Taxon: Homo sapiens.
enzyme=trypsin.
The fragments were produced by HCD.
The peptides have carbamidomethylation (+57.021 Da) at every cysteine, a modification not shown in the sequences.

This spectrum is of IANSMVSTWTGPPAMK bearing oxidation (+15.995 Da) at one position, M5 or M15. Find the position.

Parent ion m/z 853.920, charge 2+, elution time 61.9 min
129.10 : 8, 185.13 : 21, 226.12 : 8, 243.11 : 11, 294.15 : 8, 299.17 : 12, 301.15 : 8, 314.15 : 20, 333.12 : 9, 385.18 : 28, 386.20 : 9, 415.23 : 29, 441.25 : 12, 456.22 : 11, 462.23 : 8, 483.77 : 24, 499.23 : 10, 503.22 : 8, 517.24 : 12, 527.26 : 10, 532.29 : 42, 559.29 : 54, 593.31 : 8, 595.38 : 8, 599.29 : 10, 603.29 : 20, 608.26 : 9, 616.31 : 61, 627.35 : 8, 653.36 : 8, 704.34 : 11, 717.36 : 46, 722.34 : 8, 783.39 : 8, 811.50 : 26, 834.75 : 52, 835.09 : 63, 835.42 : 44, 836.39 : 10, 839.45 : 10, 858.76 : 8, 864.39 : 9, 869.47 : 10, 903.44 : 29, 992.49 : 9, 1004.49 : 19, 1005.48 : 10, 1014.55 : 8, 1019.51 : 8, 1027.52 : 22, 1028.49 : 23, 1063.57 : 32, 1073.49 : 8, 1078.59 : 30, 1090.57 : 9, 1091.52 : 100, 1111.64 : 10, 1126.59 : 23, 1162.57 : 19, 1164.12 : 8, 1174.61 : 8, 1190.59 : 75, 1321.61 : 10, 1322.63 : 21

It is on M15, making the peptide IANSMVSTWTGPPAM[+15.9949]K. Evidence: b6 at 616.31, b10 at 1091.52 and y11 at 1190.59. Fits M15. Does not fit M5.

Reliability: 99%
Fragment ions: 1091.52 is b10, 1190.59 is y11, 616.31 is b6, 559.29 is y5, 717.36 is y7, 903.44 is y8, 1126.59 is y11-CH4SO, 1027.52 is y10-CH4SO, 185.13 is b2, 1004.49 is y9, 517.24 is b5, 299.17 is b3, 1321.61 is y12, 599.29 is b6-NH3, 499.23 is b5-H2O, 386.20 is b4, 333.12 is NSM internal, 462.23 is y4, 1073.49 is b10-H2O, 129.10 is y1-H2O, 294.15 is y2, 653.36 is y7-CH4SO